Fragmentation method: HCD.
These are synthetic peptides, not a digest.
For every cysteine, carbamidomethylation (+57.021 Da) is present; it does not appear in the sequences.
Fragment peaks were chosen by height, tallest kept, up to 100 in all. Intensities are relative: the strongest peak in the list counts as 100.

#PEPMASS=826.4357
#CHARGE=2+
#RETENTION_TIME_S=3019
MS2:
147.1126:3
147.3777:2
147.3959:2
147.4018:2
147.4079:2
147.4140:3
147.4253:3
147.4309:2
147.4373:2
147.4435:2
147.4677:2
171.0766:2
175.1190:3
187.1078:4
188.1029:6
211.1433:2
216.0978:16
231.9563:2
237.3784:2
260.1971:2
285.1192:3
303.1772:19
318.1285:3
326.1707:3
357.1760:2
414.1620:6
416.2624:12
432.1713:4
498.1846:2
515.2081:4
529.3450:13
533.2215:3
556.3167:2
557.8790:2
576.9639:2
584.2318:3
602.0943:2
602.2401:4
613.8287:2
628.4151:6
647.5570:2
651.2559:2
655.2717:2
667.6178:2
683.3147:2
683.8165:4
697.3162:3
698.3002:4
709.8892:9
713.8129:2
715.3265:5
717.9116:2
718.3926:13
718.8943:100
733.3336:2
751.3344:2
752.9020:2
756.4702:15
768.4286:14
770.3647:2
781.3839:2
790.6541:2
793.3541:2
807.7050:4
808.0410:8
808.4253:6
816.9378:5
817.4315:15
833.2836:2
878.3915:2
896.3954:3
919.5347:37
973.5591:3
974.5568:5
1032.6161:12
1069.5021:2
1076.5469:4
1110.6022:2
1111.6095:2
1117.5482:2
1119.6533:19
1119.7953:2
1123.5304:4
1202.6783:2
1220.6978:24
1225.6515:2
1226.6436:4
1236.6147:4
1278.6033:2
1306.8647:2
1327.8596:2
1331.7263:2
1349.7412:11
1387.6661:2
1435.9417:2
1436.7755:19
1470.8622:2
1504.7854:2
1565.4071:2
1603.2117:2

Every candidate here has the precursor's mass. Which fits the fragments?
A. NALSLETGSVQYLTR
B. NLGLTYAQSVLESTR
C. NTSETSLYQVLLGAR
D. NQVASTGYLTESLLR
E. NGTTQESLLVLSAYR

NTSETSLYQVLLGAR, labeled C. Series b and y, matched ions: 1 for A, 1 for B, 20 for C, 1 for D and 1 for E.

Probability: 99%
Annotated peaks: 175.1190 = y1; 188.1029 = a2; 216.0978 = b2; 285.1192 = b3-H2O; 303.1772 = y3; 318.1285 = internal TSE; 414.1620 = b4-H2O; 416.2624 = y4; 432.1713 = b4; 515.2081 = b5-H2O; 529.3450 = y5; 533.2215 = b5; 602.2401 = b6-H2O; 628.4151 = y6; 709.8892 = y13-H2O 2+; 715.3265 = b7-H2O; 718.8943 = y13 2+; 733.3336 = b7; 756.4702 = y7; 817.4315 = precursor-H2O 2+; 878.3915 = b8-H2O; 896.3954 = b8; 919.5347 = y8; 1032.6161 = y9; 1119.6533 = y10; 1123.5304 = b10; 1202.6783 = y11-H2O; 1220.6978 = y11; 1236.6147 = b11; 1331.7263 = y12-H2O; 1349.7412 = y12; 1436.7755 = y13